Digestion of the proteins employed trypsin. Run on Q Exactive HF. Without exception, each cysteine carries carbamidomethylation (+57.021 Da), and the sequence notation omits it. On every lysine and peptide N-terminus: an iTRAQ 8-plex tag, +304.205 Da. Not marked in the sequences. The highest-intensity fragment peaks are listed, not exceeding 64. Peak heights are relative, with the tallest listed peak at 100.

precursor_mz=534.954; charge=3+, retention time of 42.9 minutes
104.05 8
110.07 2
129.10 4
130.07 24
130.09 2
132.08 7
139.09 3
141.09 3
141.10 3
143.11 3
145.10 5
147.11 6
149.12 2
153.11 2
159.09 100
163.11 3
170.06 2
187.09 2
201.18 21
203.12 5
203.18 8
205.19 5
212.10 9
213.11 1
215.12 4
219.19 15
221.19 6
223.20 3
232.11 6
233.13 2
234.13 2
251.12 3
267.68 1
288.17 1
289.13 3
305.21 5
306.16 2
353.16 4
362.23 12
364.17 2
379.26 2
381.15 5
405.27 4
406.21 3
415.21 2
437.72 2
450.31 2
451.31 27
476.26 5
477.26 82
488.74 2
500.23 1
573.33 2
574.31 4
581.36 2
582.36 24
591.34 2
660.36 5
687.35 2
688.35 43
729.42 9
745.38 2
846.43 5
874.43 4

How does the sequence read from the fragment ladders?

Precursor m/z 534.954, charge 3+, neutral mass 1601.840 Da.

We read the y series from the C-terminus, starting from water plus a proton (19.018):
y1 451.31: +432.29 = K(+304.21)
y2 582.36: +131.05 = M
y3 729.42: +147.06 = F
Remaining mass between the last y ion and MH+: 873.43 = an unread stretch

From the N-terminus, the b series, with one proton (1.007) as its origin:
b1 362.23: +361.22 = G with the terminal +304.21
b2 477.26: +115.03 = D
b3 574.31: +97.05 = P
b4 688.35: +114.04 = N
b5 874.43: +186.08 = W
From the final b ion to the whole peptide (MH+ minus water): 710.41 = an unread stretch

The spectrum is assigned to GDPNWFMK, calculated mass 1601.849 Da.

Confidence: 0.99
Peak labels:
104.05	imm(M)
159.09	imm(W)
212.10	internal PN
305.21	tag ion
362.23	b1
451.31	y1
477.26	b2
574.31	b3
582.36	y2
660.36	a4
688.35	b4
729.42	y3
846.43	a5
874.43	b5